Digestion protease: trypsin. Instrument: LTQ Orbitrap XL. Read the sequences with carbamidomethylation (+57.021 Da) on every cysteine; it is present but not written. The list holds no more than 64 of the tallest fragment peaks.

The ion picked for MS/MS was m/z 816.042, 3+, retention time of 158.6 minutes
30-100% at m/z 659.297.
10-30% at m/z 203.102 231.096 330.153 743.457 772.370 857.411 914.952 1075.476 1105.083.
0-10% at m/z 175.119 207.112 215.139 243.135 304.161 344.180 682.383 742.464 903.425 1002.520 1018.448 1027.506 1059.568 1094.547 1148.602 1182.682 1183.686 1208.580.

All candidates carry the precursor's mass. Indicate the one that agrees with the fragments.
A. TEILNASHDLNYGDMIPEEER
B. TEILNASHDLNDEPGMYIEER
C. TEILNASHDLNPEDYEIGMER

It is A, TEILNASHDLNYGDMIPEEER.

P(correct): 99%
Peak assignments: y1 (175.119), a2 (203.102), internal-EI-28 (215.139), b2 (231.096), internal-EI (243.135), y2 (304.161), y5^2 (330.153), b3 (344.180), y5 (659.297), y6 (772.370), y7 (903.425), y8 (1018.448), y9 (1075.476), b10 (1094.547), b11 (1208.580)